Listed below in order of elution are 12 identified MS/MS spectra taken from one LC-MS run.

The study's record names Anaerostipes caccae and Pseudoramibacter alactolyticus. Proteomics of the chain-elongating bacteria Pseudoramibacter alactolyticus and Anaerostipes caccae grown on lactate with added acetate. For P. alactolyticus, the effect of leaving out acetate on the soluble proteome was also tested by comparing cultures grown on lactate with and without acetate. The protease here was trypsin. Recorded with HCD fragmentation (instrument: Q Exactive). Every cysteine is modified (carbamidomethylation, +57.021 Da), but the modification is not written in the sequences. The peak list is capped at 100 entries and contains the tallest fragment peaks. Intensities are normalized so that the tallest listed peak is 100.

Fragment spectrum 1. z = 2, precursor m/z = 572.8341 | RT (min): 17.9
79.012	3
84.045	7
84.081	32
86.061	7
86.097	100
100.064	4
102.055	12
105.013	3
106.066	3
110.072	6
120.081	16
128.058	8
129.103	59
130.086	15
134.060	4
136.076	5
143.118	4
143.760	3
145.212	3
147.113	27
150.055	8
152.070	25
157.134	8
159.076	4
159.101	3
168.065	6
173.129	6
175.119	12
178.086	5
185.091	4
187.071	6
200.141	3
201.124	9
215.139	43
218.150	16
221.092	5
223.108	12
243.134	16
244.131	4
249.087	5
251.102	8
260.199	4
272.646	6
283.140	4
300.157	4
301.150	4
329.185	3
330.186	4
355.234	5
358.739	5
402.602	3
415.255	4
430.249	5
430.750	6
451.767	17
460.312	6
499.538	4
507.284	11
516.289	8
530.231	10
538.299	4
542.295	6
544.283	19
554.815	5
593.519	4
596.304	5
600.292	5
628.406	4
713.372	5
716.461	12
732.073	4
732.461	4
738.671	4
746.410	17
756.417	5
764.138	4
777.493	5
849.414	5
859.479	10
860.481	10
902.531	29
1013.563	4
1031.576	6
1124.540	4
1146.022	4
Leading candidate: LEGEGAKVTLK
Match confidence: confident, 99%
Modified residues: none
Formula: C50H89N13O17
Theoretical neutral mass: 1143.6499 Da
Backbone bonds with an ion: 7 of 10
Residues the ladder does not order: G5-K7, V8-T9
Fragment matches: 84.045 = immonium E-H2O | 84.081 = immonium K-NH3 | 86.097 = immonium L/I | 102.055 = immonium E | 129.103 = y1-H2O | 130.086 = y1-NH3 | 147.113 = y1 | 215.139 = a2 | 243.134 = b2 | 260.199 = y2 | 300.157 = b3 | 358.739 = y7^2 | 451.767 = y9^2 | 460.312 = y4 | 507.284 = y10-H2O^2 | 516.289 = y10^2 | 716.461 = y7 | 902.531 = y9 | 1013.563 = y10-H2O | 1031.576 = y10

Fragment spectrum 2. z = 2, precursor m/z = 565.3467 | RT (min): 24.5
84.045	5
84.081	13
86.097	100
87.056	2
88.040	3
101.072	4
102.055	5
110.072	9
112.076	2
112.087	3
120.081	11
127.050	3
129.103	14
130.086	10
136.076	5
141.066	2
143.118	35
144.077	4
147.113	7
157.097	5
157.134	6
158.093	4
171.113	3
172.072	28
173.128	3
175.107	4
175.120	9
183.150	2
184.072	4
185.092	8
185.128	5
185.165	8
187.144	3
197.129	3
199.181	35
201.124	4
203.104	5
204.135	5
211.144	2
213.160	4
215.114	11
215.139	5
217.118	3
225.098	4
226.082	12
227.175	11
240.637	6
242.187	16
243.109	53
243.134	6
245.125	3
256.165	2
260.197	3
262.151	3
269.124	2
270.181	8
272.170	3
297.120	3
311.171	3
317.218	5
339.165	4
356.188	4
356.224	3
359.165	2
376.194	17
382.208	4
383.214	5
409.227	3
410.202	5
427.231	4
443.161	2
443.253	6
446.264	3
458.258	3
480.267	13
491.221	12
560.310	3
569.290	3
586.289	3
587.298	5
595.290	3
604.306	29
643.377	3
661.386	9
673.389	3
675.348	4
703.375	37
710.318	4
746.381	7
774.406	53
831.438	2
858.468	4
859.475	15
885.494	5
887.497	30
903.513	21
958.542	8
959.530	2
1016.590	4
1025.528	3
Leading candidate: IIEISKEIGK
Match confidence: confident, 99%
Modified residues: none
Formula: C51H92N12O16
Theoretical neutral mass: 1128.6754 Da
Backbone bonds with an ion: 7 of 9
Residues the ladder does not order: E3-I4, S5-K6
Fragment matches: 84.045 = immonium E-H2O | 84.081 = immonium K-NH3 | 86.097 = immonium L/I | 102.055 = immonium E | 129.103 = y1-H2O | 130.086 = y1-NH3 | 147.113 = y1 | 199.181 = a2 | 204.135 = y2 | 227.175 = b2 | 317.218 = y3 | 443.253 = y8-H2O^2 | 446.264 = y4 | 458.258 = internal EISK | 643.377 = y6-H2O | 661.386 = y6 | 885.494 = y8-H2O | 903.513 = y8 | 1016.590 = y9
Likely interfering peptide: NGALAVIDNSR [z=2] - 172.072 = b2 | 175.120 = y1 | 243.109 = b3 | 262.151 = y2 | 376.194 = y3 | 427.231 = b5 | 491.221 = y4 | 604.306 = y5 | 703.375 = y6 | 774.406 = y7 | 887.497 = y8

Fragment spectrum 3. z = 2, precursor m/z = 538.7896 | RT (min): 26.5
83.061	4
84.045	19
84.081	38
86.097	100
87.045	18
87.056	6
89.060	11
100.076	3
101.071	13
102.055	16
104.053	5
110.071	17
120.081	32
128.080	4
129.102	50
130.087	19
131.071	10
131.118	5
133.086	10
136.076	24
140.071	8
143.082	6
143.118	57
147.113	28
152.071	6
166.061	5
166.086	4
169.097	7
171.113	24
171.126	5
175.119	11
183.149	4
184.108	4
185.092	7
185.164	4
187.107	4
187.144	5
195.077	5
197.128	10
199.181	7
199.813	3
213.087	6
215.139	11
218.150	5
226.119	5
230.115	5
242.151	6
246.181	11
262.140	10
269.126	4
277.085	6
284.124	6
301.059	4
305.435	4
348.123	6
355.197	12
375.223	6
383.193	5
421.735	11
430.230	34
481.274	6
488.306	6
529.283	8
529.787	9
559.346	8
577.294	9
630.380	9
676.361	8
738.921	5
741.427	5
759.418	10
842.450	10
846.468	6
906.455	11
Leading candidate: AVM(ox)EAAIEVK
Match confidence: confident, 99%
Modified residues: oxidation on M3
Formula: C46H81N11O16S
Theoretical neutral mass: 1075.5583 Da
Backbone bonds with an ion: 8 of 9
Residues the ladder does not order: A1-V2
Fragment matches: 84.045 = immonium E-H2O | 84.081 = immonium K-NH3 | 86.097 = immonium L/I | 102.055 = immonium E | 104.053 = immonium M | 129.102 = y1-H2O | 130.087 = y1-NH3 | 143.118 = a2 | 147.113 = y1 | 171.113 = b2 | 246.181 = y2 | 348.123 = internal M(ox)EA | 375.223 = y3 | 383.193 = b4-CH4SO | 488.306 = y4 | 529.787 = precursor-H2O^2 | 559.346 = y5 | 630.380 = y6 | 759.418 = y7 | 906.455 = y8

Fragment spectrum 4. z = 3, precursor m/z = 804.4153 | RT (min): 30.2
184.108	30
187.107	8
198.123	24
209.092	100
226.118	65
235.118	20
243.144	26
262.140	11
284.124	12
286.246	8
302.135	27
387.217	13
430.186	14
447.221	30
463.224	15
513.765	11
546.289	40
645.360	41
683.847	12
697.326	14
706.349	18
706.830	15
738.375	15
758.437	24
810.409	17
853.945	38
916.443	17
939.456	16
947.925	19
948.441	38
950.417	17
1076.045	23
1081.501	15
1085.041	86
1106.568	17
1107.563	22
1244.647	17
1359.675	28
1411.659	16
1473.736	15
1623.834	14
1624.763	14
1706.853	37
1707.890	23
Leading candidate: NKPTYTPHIDTGDNVIVVNADK
Match confidence: probable, 90%
Modified residues: none
Formula: C105H167N29O36
Theoretical neutral mass: 2410.2129 Da
Backbone bonds with an ion: 10 of 21
Residues the ladder does not order: N1-K2, P3-T6, P7-H8, T11-V15, N19-A20, D21-K22
Fragment matches: 226.118 = b2-NH3 | 235.118 = internal PH | 243.144 = b2 | 262.140 = y2 | 430.186 = y4-NH3 | 447.221 = y4 | 546.289 = y5 | 645.360 = y6 | 697.326 = internal PTYTPH | 758.437 = y7 | 853.945 = y16^2 | 939.456 = b8 | 1076.045 = y20-H2O^2 | 1085.041 = y20^2 | 1244.647 = y12 | 1359.675 = y13 | 1706.853 = y16

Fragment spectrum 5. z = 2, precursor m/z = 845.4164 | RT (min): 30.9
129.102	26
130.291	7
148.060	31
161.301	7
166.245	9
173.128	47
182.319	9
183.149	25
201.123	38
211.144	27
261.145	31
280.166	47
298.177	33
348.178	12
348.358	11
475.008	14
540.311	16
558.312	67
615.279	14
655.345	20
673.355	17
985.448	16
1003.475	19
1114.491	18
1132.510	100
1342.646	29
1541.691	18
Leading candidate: AKDGTSISNEEPLSLE
Match confidence: probable, 90%
Modified residues: none
Formula: C70H116N18O30
Theoretical neutral mass: 1688.8105 Da
Backbone bonds with an ion: 7 of 15
Residues the ladder does not order: A1-I7, S8-E10
Fragment matches: 148.060 = y1 | 173.128 = internal SI-CO | 183.149 = internal PL-CO | 201.123 = internal SI | 211.144 = internal PL | 261.145 = y2 | 280.166 = internal PLS-H2O | 298.177 = internal PLS | 348.178 = y3 | 558.312 = y5 | 615.279 = b12^2 | 655.345 = b7-H2O | 673.355 = b7 | 985.448 = b10-H2O | 1003.475 = b10 | 1114.491 = b11-H2O | 1132.510 = b11 | 1342.646 = b13

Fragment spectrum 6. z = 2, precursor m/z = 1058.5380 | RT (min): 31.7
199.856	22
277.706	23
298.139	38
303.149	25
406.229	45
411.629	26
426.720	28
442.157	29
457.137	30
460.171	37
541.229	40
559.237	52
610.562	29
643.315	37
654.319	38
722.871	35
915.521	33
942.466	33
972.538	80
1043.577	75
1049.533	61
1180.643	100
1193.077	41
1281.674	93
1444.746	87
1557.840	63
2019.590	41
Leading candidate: ESDQVLYTHAGPEIAVASTK
Match confidence: probable, 90%
Modified residues: none
Formula: C92H146N24O33
Theoretical neutral mass: 2115.0484 Da
Backbone bonds with an ion: 9 of 19
Residues the ladder does not order: E1-Q4, P12-V16, A17-K20
Fragment matches: 406.229 = y4 | 442.157 = b4-H2O | 460.171 = b4 | 541.229 = b5-H2O | 559.237 = b5 | 654.319 = b6-H2O | 722.871 = y14^2 | 915.521 = y9 | 972.538 = y10 | 1043.577 = y11 | 1049.533 = precursor-H2O^2 | 1180.643 = y12 | 1281.674 = y13 | 1444.746 = y14 | 1557.840 = y15

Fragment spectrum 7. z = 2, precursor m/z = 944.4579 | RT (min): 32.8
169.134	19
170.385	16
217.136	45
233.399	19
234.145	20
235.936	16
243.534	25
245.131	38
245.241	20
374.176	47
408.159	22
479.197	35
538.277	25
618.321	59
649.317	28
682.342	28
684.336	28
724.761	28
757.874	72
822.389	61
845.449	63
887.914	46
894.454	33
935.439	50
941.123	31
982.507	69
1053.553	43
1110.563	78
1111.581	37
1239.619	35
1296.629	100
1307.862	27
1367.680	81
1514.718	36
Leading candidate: IMEFAGEGAHNLSINER
Match confidence: confident, 99%
Modified residues: none
Formula: C80H126N24O27S
Theoretical neutral mass: 1886.8945 Da
Backbone bonds with an ion: 11 of 16
Residues the ladder does not order: N11-L12, S13-R17
Fragment matches: 217.136 = a2 | 245.131 = b2 | 374.176 = b3 | 408.159 = internal MEF | 479.197 = internal MEFA | 618.321 = y5 | 684.336 = y13^2 | 757.874 = y14^2 | 822.389 = y15^2 | 845.449 = y7 | 887.914 = y16^2 | 935.439 = precursor-H2O^2 | 982.507 = y8 | 1053.553 = y9 | 1110.563 = y10 | 1239.619 = y11 | 1296.629 = y12 | 1367.680 = y13 | 1514.718 = y14

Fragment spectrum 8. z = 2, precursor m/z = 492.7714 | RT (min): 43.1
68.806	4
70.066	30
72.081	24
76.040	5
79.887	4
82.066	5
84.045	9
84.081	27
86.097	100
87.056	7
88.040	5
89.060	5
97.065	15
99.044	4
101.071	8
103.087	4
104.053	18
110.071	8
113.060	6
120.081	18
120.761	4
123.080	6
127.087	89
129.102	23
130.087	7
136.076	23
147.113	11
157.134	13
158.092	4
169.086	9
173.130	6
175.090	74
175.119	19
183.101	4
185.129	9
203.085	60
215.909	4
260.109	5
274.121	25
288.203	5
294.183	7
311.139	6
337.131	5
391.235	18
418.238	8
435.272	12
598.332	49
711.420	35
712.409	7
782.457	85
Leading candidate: AMALYFIR
Match confidence: confident, 99%
Modified residues: none
Formula: C47H73N11O10S
Theoretical neutral mass: 983.5263 Da
Backbone bonds with an ion: 6 of 7
Residues the ladder does not order: A1-M2
Fragment matches: 86.097 = immonium L/I | 104.053 = immonium M | 120.081 = immonium F | 136.076 = immonium Y | 157.134 = internal AL-CO | 158.092 = y1-NH3 | 175.090 = a2 | 175.119 = y1 | 185.129 = internal AL | 203.085 = b2 | 274.121 = b3 | 288.203 = y2 | 311.139 = internal YF | 435.272 = y3 | 598.332 = y4 | 711.420 = y5 | 782.457 = y6

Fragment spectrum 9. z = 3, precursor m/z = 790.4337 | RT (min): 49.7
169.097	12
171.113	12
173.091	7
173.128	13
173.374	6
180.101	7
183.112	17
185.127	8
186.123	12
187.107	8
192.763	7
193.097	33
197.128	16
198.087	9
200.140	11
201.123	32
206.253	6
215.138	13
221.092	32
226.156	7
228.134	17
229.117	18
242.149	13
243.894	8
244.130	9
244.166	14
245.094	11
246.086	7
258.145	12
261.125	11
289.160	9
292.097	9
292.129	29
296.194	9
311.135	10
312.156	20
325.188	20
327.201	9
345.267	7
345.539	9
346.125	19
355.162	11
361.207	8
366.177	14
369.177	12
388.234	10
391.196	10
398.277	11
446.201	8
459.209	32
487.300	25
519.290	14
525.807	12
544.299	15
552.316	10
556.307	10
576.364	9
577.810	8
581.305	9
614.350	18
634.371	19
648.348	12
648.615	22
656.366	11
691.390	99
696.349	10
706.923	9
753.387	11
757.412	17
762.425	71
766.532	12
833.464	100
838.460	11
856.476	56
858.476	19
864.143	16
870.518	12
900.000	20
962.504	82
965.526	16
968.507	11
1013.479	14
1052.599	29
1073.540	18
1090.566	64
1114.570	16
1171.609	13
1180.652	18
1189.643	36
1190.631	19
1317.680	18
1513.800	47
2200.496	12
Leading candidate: ISEEIGKVPVQVQEAAGFVVNR
Match confidence: confident, 99%
Modified residues: none
Formula: C105H173N29O33
Theoretical neutral mass: 2368.2751 Da
Backbone bonds with an ion: 15 of 21
Residues the ladder does not order: I1-S2, I5-K7, P9-V10, N21-R22
Fragment matches: 171.113 = internal IG | 173.128 = a2 | 183.112 = b2-H2O | 186.123 = internal GK | 197.128 = internal VP | 200.140 = internal VQ-CO | 201.123 = b2 | 228.134 = internal VQ | 289.160 = y2 | 296.194 = internal VPV | 312.156 = b3-H2O | 325.188 = internal PVQ | 327.201 = internal VQV | 346.125 = internal SEE | 388.234 = y3 | 398.277 = internal IGKV | 459.209 = b4 | 487.300 = y4 | 552.316 = internal PVQVQ | 634.371 = y5 | 691.390 = y6 | 757.412 = b7 | 762.425 = y7 | 833.464 = y8 | 838.460 = b8-H2O | 856.476 = b8 | 962.504 = y9 | 1052.599 = b10 | 1073.540 = y10-NH3 | 1090.566 = y10 | 1171.609 = y11-H2O | 1180.652 = b11 | 1189.643 = y11 | 1317.680 = y12 | 1513.800 = y14

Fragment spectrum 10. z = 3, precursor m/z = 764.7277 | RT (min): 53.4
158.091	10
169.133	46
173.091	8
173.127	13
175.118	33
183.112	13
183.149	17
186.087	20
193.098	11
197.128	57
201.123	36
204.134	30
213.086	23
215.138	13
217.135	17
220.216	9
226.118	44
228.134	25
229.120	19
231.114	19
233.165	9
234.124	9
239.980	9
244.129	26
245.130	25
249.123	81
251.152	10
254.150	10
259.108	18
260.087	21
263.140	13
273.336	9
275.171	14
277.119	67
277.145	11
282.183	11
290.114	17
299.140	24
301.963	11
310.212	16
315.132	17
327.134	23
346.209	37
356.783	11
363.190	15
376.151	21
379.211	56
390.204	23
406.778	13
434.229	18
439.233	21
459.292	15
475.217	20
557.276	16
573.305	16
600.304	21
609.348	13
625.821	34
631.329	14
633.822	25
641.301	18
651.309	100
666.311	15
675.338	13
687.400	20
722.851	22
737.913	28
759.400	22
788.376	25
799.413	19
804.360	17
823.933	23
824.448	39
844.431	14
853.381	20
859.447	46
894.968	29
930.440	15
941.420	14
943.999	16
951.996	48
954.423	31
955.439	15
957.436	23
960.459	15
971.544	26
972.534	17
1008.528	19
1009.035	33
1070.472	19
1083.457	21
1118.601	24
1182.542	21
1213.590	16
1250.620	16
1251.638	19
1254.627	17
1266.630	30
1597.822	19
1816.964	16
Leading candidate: EFINAAGDEKVFFHDIIAAGK
Match confidence: confident, 99%
Modified residues: none
Formula: C106H158N26O31
Theoretical neutral mass: 2291.1586 Da
Backbone bonds with an ion: 14 of 20
Residues the ladder does not order: E1-F2, G7-D8, E9-K10, F13-H14, D15-I16, G20-K21
Fragment matches: 204.134 = y2 | 249.123 = a2 | 259.108 = b2-H2O | 275.171 = y3 | 277.119 = b2 | 315.132 = internal AAGD | 346.209 = y4 | 390.204 = b3 | 459.292 = y5 | 557.276 = b5-H2O | 609.348 = y11^2 | 687.400 = y7 | 737.913 = y13^2 | 823.933 = y15^2 | 859.447 = y16^2 | 894.968 = y17^2 | 951.996 = y18^2 | 971.544 = y9 | 1008.528 = y19^2 | 1009.035 = y19^2 iso1 | 1118.601 = y10

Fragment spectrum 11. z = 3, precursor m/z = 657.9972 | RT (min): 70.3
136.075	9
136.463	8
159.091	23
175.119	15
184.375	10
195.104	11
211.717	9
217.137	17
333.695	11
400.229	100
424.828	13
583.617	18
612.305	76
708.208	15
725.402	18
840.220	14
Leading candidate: IMELMAAVDSWIPDPQR
Match confidence: probable, 90%
Modified residues: none
Formula: C87H138N22O26S2
Theoretical neutral mass: 1970.9594 Da
Backbone bonds with an ion: 4 of 16
Residues the ladder does not order: I1-W11, P13-D14, P15-Q16
Fragment matches: 159.091 = immonium W | 175.119 = y1 | 217.137 = a2 | 400.229 = y3 | 612.305 = y5 | 725.402 = y6

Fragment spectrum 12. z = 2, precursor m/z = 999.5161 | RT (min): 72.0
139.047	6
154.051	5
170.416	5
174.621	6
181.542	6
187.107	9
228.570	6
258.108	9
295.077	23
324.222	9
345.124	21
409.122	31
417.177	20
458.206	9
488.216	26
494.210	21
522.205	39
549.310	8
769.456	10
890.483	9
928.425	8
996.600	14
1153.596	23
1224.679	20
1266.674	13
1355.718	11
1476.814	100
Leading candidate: M(ox)M(ox)NIPILGIVENMSYIK
Match confidence: probable, 90%
Modified residues: oxidation on M1 and oxidation on M2
Formula: C88H148N20O26S3
Theoretical neutral mass: 1997.0036 Da
Backbone bonds with an ion: 5 of 16
Residues the ladder does not order: P5-I6, G8-K17
Fragment matches: 295.077 = b2 | 345.124 = b3-CH4SO | 409.122 = b3 | 458.206 = b4-CH4SO | 494.210 = a4 | 522.205 = b4 | 1153.596 = y10 | 1266.674 = y11 | 1476.814 = y13